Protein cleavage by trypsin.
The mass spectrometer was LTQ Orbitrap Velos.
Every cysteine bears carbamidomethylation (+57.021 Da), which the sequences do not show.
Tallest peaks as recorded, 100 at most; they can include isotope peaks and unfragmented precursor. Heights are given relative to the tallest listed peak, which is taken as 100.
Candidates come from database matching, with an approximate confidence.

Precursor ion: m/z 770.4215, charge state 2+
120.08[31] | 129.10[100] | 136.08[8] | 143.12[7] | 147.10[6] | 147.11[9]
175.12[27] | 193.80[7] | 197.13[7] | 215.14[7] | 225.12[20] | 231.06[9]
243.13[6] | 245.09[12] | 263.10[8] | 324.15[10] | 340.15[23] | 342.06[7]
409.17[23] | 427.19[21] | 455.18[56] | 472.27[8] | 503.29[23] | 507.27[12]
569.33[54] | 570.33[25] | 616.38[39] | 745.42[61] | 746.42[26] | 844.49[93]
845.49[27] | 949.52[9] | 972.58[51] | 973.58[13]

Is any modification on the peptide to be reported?
Yes. Reportable: cyclisation to pyroglutamate on the N-terminus.

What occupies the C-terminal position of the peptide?
Arginine [R].

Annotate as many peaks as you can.
- y1 +R, 175.12
- y4 +SQL, 503.29
- y5 +L, 616.38
- y6 +E, 745.42
- y7 +V, 844.49
- y8 +K, 972.58
- b2 +[Gln->pyro-Glu]-QL, 225.12
- b3 +D, 340.15
- b4 +D, 455.18
- a2, 197.13
- int. EL-28, 215.14
- int. DD, 231.06
- int. EL, 243.13
- y6+i, 746.42
- y7+i, 845.49
- y8+i, 973.58

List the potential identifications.
[Gln->pyro-Glu]-QLDDLKVELSQLR
Certainty: 0.99

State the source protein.
Large ribosomal subunit protein uL29 (RPL35, P42766), residues 20 to 32.

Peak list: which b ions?
b2, b3 and b4.